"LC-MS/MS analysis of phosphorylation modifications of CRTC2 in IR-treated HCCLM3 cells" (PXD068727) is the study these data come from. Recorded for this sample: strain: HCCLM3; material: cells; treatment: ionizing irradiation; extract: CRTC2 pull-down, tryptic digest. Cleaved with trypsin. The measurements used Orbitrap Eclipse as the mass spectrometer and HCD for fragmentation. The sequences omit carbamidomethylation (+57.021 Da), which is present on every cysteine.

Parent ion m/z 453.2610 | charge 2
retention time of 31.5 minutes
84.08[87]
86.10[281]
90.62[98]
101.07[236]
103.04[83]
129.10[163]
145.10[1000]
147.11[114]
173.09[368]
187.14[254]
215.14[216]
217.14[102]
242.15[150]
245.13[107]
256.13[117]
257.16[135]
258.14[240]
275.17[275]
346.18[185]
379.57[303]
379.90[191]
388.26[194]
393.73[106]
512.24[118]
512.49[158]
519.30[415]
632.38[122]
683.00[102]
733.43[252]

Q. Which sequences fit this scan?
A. TATIMIQK
Match confidence: almost certain
Runners-up: none close

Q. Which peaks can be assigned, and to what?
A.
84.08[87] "immonium K-NH3"
86.10[281] "immonium L/I"
90.62[98] "n/a"
101.07[236] "immonium Q"
103.04[83] "n/a"
129.10[163] "y1-H2O+"
145.10[1000] "a2+"
147.11[114] "y1+"
173.09[368] "b2+"
187.14[254] "int TI-CO"
215.14[216] "int TI"
217.14[102] "int IM-CO"
242.15[150] "int IQ"
245.13[107] "int IM"
256.13[117] "b3-H2O+"
257.16[135] "y2-H2O+"
258.14[240] "y2-NH3+"
275.17[275] "y2+"
346.18[185] "int TIM"
379.57[303] "n/a"
379.90[191] "n/a"
388.26[194] "y3+"
393.73[106] "y7-H2O++"
512.24[118] "n/a"
512.49[158] "n/a"
519.30[415] "y4+"
632.38[122] "y5+"
683.00[102] "n/a"
733.43[252] "y6+"

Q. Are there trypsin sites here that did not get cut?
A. Zero missed sites.

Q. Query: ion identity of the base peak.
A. The peak at m/z 145.10 comes from a2+, that is, the first 2 residues (TA), charge 1+, minus CO.

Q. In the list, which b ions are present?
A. b2.